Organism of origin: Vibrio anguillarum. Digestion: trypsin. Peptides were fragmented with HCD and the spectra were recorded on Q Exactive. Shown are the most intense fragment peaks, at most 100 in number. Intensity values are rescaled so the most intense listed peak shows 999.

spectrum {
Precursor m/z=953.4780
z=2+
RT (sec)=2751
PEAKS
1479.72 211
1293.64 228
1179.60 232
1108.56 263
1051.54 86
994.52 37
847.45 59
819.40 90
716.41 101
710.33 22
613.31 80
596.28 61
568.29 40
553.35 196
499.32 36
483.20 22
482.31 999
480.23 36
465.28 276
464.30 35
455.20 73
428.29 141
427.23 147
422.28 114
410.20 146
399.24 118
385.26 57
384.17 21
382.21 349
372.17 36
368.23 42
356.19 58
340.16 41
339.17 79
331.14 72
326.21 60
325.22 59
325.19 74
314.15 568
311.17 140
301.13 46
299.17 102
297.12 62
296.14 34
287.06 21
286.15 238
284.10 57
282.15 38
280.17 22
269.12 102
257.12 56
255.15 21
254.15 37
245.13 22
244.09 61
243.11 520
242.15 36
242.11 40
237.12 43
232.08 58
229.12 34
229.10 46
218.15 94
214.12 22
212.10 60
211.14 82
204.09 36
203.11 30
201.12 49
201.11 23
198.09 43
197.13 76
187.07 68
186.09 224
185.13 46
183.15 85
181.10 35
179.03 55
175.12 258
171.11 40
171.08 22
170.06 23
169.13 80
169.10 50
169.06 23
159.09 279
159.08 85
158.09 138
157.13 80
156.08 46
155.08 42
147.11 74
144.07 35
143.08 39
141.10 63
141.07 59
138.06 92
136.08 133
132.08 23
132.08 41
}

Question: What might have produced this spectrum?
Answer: GANALWNAGGFMYAPPLR, 99%

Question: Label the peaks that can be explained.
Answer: 136.08 immonium Y; 141.10 int AP-CO; 157.13 int AL-CO; 158.09 y1-NH3; 159.09 immonium W; 169.10 int AP; 175.12 y1; 183.15 int PL-CO; 185.13 int AL; 186.09 int AN; 211.14 int PL; 243.11 b3; 257.12 int ANA; 286.15 a4; 296.14 b4-H2O; 297.12 b4-NH3; 299.17 int NAL; 301.13 int WN; 314.15 b4; 368.23 y3-NH3; 372.17 int WNA; 385.26 y3; 399.24 a5; 410.20 b5-NH3; 427.23 b5; 464.30 y4-H2O; 465.28 y4-NH3; 482.31 y4; 553.35 y5; 596.28 b6-NH3; 613.31 b6; 710.33 b7-NH3; 716.41 y6; 847.45 y7; 994.52 y8; 1051.54 y9; 1108.56 y10; 1179.60 y11; 1293.64 y12; 1479.72 y13

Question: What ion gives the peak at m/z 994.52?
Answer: m/z 994.52, ion y8, the last 8 residues (FMYAPPLR), charge 1+.